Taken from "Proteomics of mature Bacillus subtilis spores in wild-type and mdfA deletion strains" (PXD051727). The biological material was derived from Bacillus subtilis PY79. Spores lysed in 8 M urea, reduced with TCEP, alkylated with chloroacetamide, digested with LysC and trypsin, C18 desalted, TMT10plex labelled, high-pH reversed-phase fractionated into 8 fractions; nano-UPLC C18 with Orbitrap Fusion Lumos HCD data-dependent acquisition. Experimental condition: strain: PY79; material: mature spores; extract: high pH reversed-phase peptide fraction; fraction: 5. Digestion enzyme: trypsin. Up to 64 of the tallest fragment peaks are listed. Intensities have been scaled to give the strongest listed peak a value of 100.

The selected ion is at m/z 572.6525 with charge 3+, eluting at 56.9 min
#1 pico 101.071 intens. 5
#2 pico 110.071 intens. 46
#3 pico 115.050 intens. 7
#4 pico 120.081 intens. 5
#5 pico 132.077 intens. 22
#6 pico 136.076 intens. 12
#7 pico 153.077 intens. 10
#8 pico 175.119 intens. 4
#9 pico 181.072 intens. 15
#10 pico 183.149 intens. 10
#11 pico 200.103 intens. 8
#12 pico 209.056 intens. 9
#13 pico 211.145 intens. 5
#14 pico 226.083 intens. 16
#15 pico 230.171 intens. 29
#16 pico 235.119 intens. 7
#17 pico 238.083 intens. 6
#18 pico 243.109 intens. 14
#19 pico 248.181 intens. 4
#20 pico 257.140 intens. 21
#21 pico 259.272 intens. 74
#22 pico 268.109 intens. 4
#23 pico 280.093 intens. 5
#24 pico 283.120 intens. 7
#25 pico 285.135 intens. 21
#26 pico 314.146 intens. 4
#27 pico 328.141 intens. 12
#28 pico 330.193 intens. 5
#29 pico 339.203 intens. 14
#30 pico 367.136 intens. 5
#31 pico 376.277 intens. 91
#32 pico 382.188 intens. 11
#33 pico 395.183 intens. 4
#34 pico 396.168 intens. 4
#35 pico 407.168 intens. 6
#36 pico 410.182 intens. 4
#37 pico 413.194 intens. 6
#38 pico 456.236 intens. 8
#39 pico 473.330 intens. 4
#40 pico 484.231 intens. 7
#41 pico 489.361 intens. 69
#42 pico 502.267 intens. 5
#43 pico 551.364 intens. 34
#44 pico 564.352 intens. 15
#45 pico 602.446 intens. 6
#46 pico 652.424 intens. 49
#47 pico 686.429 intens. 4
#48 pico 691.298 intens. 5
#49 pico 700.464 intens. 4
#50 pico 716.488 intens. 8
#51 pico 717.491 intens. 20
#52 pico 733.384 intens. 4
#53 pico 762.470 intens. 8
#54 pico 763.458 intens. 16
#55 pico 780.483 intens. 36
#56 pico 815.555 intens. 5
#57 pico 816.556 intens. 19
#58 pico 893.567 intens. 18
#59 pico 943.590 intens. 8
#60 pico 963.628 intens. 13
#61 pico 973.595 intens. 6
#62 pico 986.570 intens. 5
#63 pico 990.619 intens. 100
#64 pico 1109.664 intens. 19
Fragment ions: 376.277 [y1 +K[+229.1629]], 489.361 [y2 +L], 652.424 [y3 +Y], 780.483 [y4 +Q], 893.567 [y5 +L], 990.619 [y6 +P], 243.109 [b2 +NQ], 314.146 [b3 +A], 762.470 [y4-18], 763.458 [y4-17], 973.595 [y6-17], 226.083 [b2-17], 183.149 [int(PL-28)], 200.103 [int(QA)], 211.145 [int(PL)], 235.119 [int(HP)], 257.140 [int(FH-28)], 285.135 [int(FH)], 339.203 [int(PLQ)], 382.188 [int(FHP)], 413.194 [int(QFH)], 484.231 [int(AQFH)], 502.267 [int(PLQY)], 101.071 [Q immonium], 110.071 [H immonium], 120.081 [F immonium], 136.076 [Y immonium], 230.171 [whole tag]
Top hit: NQAQFHPLQYLK[+229.1629]
Confidence in the match: very strong
Formula: C77[13C]4H123N20[15N]O20 | Calculated monoisotopic mass: 1714.9358 Da | Explained intensity: 62% | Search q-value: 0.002 | Protein: Putative Rieske 2Fe-2S iron-sulfur protein YhfW (yhfW, O07622) | Location: 177-188 | Protein's organism: Bacillus subtilis | Stretches of unproven order: N1-Q2, Q4-H6